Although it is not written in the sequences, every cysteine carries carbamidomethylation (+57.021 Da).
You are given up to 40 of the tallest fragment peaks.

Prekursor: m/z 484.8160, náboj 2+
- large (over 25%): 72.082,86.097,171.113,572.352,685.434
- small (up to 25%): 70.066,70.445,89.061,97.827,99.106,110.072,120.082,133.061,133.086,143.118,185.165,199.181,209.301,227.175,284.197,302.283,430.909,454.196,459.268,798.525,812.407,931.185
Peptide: VAILLNLGR
P(correct): 99%
Elemental formula: C44H81N13O11
Calculated mass: 967.6179 Da
Precursor error: -0.4 ppm
Share of listed intensity explained: 73%
Neutral mass: 967.617 Da
Labelled peaks: imm. V at 72.082 | imm. L/I at 86.097 | a2 at 143.118 | b2 at 171.113 | internal-IL-28 at 199.181 | internal-IL at 227.175 | b3 at 284.197 | y4 at 459.268 | y5 at 572.352 | y6 at 685.434 | y7 at 798.525

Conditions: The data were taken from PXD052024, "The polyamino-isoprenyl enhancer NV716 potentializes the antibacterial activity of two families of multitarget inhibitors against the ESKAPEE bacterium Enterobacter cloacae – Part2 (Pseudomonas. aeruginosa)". Species: Pseudomonas aeruginosa BWHPSA046. Sample conditions: strain: PAO1; material: total cell lysate; extract: streptavidin enrichment of desthiobiotin-clicked proteins. The proteins had been digested by trypsin. Instrument used: Q Exactive Plus. The peak lists were processed by MaxQuant, which moves fragments of known charge to their 1+ m/z.